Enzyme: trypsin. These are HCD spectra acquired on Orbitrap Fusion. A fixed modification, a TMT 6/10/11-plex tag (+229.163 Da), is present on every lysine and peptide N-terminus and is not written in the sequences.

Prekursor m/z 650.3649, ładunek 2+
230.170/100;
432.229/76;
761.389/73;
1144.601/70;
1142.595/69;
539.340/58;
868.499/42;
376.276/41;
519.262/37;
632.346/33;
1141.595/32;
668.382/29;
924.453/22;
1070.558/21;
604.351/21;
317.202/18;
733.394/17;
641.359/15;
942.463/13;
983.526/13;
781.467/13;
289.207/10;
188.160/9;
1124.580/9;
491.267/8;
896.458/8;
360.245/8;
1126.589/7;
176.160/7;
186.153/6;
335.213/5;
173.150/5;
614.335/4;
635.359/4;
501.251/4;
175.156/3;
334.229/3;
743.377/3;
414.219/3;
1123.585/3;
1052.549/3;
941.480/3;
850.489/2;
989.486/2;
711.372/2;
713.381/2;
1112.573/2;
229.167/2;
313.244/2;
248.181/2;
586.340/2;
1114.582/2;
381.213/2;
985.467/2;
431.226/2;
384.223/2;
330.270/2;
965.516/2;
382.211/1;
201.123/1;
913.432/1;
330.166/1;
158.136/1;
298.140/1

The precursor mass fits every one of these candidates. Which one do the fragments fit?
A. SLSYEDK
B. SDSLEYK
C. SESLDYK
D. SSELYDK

SDSLEYK (B). b and y ions matched in the spectrum: 4 for A, 12 for B, 7 for C and 5 for D.

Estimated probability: 99%
Peak labels:
ion	m/z
SL internal	201.123
cleaved tag	230.170
a1	289.207
b1	317.202
SLE internal	330.166
y1	376.276
b2-18	414.219
b2	432.229
a3	491.267
b3-18	501.251
b3	519.262
y2	539.340
a4	604.351
b4-18	614.335
b4	632.346
p-18^2	641.359
y3	668.382
a5	733.394
b5-18	743.377
b5	761.389
y4	781.467
y5-18	850.489
y5	868.499
a6	896.458
b6	924.453
y6-18	965.516
y6	983.526